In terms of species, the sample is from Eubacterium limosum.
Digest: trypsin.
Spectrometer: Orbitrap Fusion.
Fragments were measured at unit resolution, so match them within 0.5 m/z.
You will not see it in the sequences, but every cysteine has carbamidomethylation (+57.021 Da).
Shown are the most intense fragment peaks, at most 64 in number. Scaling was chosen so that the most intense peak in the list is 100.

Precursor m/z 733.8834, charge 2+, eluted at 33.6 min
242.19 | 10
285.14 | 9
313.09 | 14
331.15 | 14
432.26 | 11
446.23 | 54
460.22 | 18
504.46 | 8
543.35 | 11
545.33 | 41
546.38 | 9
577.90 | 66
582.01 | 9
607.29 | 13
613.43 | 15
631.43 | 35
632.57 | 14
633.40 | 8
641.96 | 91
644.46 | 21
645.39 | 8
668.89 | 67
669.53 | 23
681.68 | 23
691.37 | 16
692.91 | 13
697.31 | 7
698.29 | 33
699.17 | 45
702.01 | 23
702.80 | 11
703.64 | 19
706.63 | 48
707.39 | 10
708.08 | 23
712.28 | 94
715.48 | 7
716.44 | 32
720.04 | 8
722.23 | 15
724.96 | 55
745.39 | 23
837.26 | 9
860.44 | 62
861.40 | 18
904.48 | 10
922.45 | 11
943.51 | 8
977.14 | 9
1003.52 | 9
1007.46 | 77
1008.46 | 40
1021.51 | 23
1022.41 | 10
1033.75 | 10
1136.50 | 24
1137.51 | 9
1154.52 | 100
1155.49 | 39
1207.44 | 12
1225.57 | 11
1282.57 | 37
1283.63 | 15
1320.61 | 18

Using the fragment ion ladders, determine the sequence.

Taking the precursor at m/z 733.8834 with its charge of 2+, we get a neutral mass of 1465.752 Da.

y series, C-terminal residue first, counted from water plus a proton (19.018):
y? 331.15: +312.13 = a gap consistent with R + R
y? 446.23: +115.08 = D
y? 545.33: +99.10 = V
y? 644.46: +99.13 = V
y? 745.39: +100.93 = T
y? 860.44: +115.05 = D
y? 1007.46: +147.02 = a gap consistent with F, or M(+15.99)
y? 1154.52: +147.06 = F
y? 1225.57: +71.05 = A
y? 1282.57: +57.00 = G
From the end of the y ladder to the whole peptide (MH+): 184.19 = a mass that would fit A + L/I, or P + S

Reading from the N-terminal end, the b series starts at a proton (1.007):
b? 313.09: +312.08 = a gap consistent with R + R
b? 460.22: +147.13 = F
b? 607.29: +147.07 = a gap consistent with F, or M(+15.99)
b? 722.23: +114.94 = D
b? 922.45: +200.22 = a mass that would fit A + E, or L/I + S, or T + V
b? 1021.51: +99.06 = V
b? 1136.50: +114.99 = D
b? 1207.44: +70.94 = A
b? 1320.61: +113.17 = L/I
Subtracting water and the last b ion from MH+: 128.14 = K/Q

From these steps alone: [gap 184.19]GAF[gap 147.07]DTVVDAL(K/Q). Leu and Ile weigh the same, so both are written L.

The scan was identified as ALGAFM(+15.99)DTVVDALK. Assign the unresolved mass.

184.19 = AL (calculated 184.121)
147.07 = M(+15.99) (calculated 147.035)
Its calculated mass is 1465.749 Da, and the precursor gives 1465.752.

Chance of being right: 0.99
Fragment ions: 242.19 (b3 or y2-H2O); 285.14 (a4); 313.09 (b4); 331.15 (y3); 432.26 (a5); 446.23 (y4); 460.22 (b5); 504.46 (y9++); 545.33 (y5); 546.38 (y5 isotope); 577.90 (y10++); 607.29 (b6); 613.43 (y11++); 641.96 (y12++); 644.46 (y6); 645.39 (y6 isotope); 698.29 (y13++); 722.23 (b7); 724.96 (precursor-H2O++); 745.39 (y7); 860.44 (y8); 861.40 (y8 isotope); 904.48 (b9-H2O); 922.45 (b9); 1003.52 (b10-H2O); 1007.46 (y9); 1008.46 (y9 isotope); 1021.51 (b10); 1022.41 (b10 isotope); 1136.50 (b11); 1154.52 (y10); 1155.49 (y10 isotope); 1207.44 (b12); 1225.57 (y11); 1282.57 (y12); 1283.63 (y12 isotope); 1320.61 (b13)